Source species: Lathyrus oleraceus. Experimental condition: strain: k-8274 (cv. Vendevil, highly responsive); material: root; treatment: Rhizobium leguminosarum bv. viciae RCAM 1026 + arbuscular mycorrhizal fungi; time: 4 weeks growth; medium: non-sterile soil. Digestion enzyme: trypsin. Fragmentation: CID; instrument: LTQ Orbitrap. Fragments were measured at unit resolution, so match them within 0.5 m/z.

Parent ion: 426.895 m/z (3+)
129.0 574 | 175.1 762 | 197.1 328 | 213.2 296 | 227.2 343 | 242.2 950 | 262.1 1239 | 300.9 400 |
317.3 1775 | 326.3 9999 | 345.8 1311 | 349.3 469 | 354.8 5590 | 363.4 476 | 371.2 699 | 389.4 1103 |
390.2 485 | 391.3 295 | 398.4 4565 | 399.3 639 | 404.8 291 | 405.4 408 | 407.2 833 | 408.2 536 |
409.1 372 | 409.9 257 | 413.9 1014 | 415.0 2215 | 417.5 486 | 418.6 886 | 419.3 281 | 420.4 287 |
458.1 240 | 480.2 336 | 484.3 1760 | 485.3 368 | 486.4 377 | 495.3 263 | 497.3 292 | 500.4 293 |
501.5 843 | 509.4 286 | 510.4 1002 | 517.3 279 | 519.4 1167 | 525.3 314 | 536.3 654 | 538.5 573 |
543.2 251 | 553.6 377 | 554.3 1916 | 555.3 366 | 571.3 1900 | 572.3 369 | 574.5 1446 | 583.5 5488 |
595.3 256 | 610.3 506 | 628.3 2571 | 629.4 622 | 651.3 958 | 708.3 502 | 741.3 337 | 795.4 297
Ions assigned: y1 +R at 175.1, y2 +S at 262.1, y4 +EY at 554.3, y5 +P at 651.3, y5²⁺ at 326.3, y6 +G at 708.3, y6²⁺ at 354.8, y7 +S at 795.4, y7²⁺ at 398.4, y9²⁺ +EL at 519.4, y10²⁺ +K at 583.5, b2 +IK at 242.2, b3 +E at 371.2, b4 +L at 484.3, b5 +S at 571.3, b6 +G at 628.3, y3-H2O at 407.2, y5-H2O²⁺ at 317.3, y6-H2O²⁺ at 345.8, y9-H2O²⁺ at 510.4, y10-H2O²⁺ at 574.5, b6-H2O at 610.3, b8-H2O²⁺ at 418.6, y10³⁺ or y7-H2O²⁺ at 389.4, b4+i at 485.3, y4+i at 555.3, b5+i at 572.3, b6+i at 629.4
Leading candidate: IKELSGPEYSR (confidence 0.99)
Modifications: none; Chemical formula: C56H91N15O19; Monoisotopic mass: 1277.6616 Da; Explained intensity: 76%; Backbone bonds with an ion: 9 of 10; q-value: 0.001; Order not shown by the fragments: E8-Y9